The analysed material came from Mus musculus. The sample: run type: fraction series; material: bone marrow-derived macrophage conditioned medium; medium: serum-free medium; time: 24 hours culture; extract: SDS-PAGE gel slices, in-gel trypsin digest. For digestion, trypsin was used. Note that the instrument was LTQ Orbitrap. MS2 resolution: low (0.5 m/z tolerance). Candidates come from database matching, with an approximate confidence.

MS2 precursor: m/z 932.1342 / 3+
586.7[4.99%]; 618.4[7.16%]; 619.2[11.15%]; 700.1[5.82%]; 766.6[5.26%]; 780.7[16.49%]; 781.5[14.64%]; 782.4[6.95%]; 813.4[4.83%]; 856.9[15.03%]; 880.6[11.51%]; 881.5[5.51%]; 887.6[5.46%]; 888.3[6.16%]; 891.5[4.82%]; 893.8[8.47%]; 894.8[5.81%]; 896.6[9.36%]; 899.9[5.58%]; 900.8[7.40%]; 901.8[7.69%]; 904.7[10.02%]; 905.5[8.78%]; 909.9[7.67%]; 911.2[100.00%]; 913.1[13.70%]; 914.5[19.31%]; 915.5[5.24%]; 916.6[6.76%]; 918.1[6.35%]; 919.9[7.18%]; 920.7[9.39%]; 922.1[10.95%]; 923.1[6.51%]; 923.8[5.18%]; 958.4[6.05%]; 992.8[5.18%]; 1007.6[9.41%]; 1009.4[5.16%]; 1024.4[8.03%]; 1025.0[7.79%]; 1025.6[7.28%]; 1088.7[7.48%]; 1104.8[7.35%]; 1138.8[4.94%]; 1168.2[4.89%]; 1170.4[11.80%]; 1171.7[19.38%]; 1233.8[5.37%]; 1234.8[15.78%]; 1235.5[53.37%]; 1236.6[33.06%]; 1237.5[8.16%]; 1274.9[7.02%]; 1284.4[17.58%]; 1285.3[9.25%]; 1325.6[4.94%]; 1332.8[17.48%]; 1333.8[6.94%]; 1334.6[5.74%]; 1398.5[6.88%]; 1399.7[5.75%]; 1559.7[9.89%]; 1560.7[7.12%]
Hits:
  VQVEYKGETKSFYPEEVSSM(+15.99)VLTK (high, 99%)
PTMs: oxidation on M20
Explained intensity: 36%
Bond coverage: 11 of 23
Protein's organism: Mus musculus
Precursor neutral mass: 2793.381 Da
Stretches of unproven order: V1-Q2, G7-F12, P14-E15, S18-M20, V21-K24
Labelled peaks: y11 2+ = 618.4, b5 = 619.2, b13 2+ or y20 3+ = 780.7, y8 = 880.6, y8 M+1 = 881.5, b15 2+ = 893.8, b17 2+ = 1007.6, y9 = 1009.4, y18 2+ = 1024.4, y19 2+ = 1088.7, b20 2+ = 1168.2, y20 2+ = 1170.4, y21 2+ = 1234.8, y11 = 1235.5, y11 M+1 = 1236.6, y22 2+ = 1284.4, y12 = 1398.5, b13 = 1559.7, b13 M+1 = 1560.7